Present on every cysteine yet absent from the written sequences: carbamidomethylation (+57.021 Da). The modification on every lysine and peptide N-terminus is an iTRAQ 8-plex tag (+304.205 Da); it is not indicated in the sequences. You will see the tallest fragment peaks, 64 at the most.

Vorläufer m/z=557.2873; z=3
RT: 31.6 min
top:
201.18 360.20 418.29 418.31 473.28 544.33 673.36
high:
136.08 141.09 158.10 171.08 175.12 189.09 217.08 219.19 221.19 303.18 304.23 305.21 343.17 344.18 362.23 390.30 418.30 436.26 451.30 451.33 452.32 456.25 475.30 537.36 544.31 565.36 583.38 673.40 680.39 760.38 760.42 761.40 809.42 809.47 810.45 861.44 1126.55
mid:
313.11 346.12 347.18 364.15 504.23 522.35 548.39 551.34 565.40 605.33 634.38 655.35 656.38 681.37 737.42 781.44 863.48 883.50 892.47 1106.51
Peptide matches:
1. LFN[Deamidated]ETSEALGGAR [high]
PTMs: deamidation on N3; Elemental formula: C65[13C]7H116N19[15N]O25; Calculated mass: 1668.8626 Da; Error: -13.5 ppm; Cleavages seen: 11 of 12; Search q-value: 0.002
Annotated peaks: y4 (360.20), y5 (473.28), y6 (544.33), y7 (673.36), int. SE (217.08), y9 (861.44), cleaved tag (305.21), b3 (680.39), y1-NH3 (158.10), y1 (175.12), b2 (565.36), a2 (537.36), b1 (418.30), y5-NH3 (456.25), y3 (303.18), y4-NH3 (343.17), a1 (390.30), b4 (809.42), y8 (760.38), b7 (1126.55), int. N[Deamidated]ET (346.12), a4 (781.44), y7-H2O (655.35), b5-H2O (892.47)

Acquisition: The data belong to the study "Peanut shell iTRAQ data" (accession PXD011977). The origin of the sample is Arachis hypogaea. Conditions of this sample: run type: fraction series; material: shell; extract: high-pH reversed-phase peptide fraction; itraq channels: mixed treatment conditions. Proteins were subjected to digestion with trypsin. Source instrument: TripleTOF 5600.